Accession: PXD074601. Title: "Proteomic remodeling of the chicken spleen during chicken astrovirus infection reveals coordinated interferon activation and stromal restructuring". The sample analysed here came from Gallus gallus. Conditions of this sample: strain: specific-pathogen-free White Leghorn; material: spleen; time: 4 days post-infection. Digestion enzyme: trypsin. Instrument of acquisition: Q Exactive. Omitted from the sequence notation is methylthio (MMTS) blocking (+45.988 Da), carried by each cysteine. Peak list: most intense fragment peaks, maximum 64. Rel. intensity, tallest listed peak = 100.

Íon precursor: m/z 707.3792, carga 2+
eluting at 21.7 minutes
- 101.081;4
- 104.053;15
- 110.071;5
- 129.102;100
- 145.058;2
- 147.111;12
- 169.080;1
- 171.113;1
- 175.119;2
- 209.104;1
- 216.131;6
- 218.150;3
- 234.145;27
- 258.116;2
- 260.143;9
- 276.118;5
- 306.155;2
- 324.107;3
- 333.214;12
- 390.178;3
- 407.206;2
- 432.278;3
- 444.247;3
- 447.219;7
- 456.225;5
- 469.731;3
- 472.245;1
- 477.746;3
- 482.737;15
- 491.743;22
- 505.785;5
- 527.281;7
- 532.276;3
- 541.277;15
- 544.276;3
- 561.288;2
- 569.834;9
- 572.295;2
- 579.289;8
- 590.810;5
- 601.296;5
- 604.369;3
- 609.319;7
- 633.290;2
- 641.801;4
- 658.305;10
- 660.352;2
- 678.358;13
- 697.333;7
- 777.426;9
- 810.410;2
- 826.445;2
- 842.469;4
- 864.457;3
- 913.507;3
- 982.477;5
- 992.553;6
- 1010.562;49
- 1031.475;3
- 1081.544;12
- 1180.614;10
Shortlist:
* SGMKPAHTTAVVSK (prob. 99%)
PTMs: none
Calculated mass: 1412.7446 Da
Precursor mass error: -0.5 ppm
Share of listed intensity explained: 75%
Bond coverage: 11 of 13
Taxon: Gallus gallus
Neutral mass: 1412.744 Da
Residues whose order the peaks leave open: S1-G2, H7-T8
Fragment ions:
ion	m/z
Imm-M	104.053
Imm-H	110.071
y(1)-H2O	129.102
b(2)	145.058
y(1)	147.111
internal AV	171.113
internal AH	209.104
y(2)	234.145
internal MK	260.143
internal PAH	306.155
y(3)	333.214
internal PAHT	407.206
y(4)	432.278
b(9)-H2O 2+	447.219
b(9) 2+	456.225
b(10)-H2O 2+	482.737
b(10) 2+	491.743
y(10) 2+	505.785
b(11)-H2O 2+	532.276
b(11) 2+	541.277
y(11) 2+	569.834
internal PAHTTA	579.289
b(12) 2+	590.810
y(6)	604.369
y(8)	842.469
y(9)	913.507
b(10)	982.477
y(10)-H2O	992.553
y(10)	1010.562
b(11)	1081.544
b(12)	1180.614